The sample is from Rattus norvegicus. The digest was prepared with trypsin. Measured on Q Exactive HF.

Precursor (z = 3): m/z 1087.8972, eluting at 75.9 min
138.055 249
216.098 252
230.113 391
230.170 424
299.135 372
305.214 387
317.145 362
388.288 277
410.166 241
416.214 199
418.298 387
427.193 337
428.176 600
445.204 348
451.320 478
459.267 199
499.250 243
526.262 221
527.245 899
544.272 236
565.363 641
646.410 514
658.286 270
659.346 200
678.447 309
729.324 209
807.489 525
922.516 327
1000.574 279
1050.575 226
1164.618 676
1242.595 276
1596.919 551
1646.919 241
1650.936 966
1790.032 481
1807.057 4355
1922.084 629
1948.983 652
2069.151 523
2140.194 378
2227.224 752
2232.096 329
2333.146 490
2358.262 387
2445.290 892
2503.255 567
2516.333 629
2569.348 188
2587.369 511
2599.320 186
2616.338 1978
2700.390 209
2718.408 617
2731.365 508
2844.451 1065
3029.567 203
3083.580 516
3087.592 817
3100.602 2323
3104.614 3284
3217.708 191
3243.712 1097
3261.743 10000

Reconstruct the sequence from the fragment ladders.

The precursor ion (m/z 1087.8972, charge 3+) has a neutral mass of 3260.670 Da.

Stepping through the y ions from the C-terminus, beginning from water plus a proton (19.018):
y1 451.320: +432.302 = K(+304.21)
y2 565.363: +114.043 = N
y3 678.447: +113.084 = L/I
y4 807.489: +129.042 = E
y5 922.516: +115.027 = D
y6 1050.575: +128.059 = Q
y7 1164.618: +114.043 = N
y8 1596.919: +432.301 = K(+304.21)
y10 1807.057: +210.138 = possibly L/I + P
y11 1922.084: +115.027 = D
y12 2069.151: +147.067 = F
y13 2140.194: +71.043 = A
y14 2227.224: +87.030 = S
y15 2358.262: +131.038 = M
y16 2445.290: +87.028 = S
y17 2516.333: +71.043 = A
y18 2587.369: +71.036 = A
y19 2718.408: +131.039 = M
Going from the last y ion to the whole peptide (MH+): 543.27 = an unresolved gap

The b-ion series, read from the N-terminus, with a start of 1.007 (one proton):
b2 216.098: +215.091 = possibly N + T, or Q + S
b3 317.145: +101.047 = T
b4 445.204: +128.059 = Q
b5 544.272: +99.068 = V

The steps fix (215.091 Da)TQVMAASMSAFD(210.138 Da)K(tmtpro)NQDELNK(tmtpro), where a mass stands for residues that they leave open. Mass does not tell L from I, so L stands for either.

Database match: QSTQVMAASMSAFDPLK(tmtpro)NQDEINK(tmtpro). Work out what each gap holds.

215.091: QS, 215.091 by calculation
210.138: PL, 210.137 by calculation
Its calculated mass is 3260.667 Da, and the precursor gives 3260.670.

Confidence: very high, 99%
Assigned peaks:
1807.057	y10+
527.245	b5-NH3+
2445.290	y16+
2227.224	y14+
1164.618	y7+
565.363	y2+
1922.084	y11+
2516.333	y17+
2718.408	y19+
428.176	b4-NH3+
1596.919	y8+
807.489	y4+
2069.151	y12+
2587.369	y18+
1790.032	y10-NH3+
451.320	y1+
230.113	int(AAS)
305.214	tag ion
2358.262	y15+
2140.194	y13+
299.135	b3-H2O+
317.145	b3+
445.204	b4+
427.193	b4-H2O+
922.516	y5+
678.447	y3+
1000.574	int(PLK(tmtpro)NQD)
658.286	b6-NH3+
216.098	b2+
544.272	b5+
1050.575	y6+
526.262	b5-H2O+
729.324	b7-NH3+
2700.390	y19-H2O+
3029.567	y22-NH3+
416.214	int(STQV)
2569.348	y18-H2O+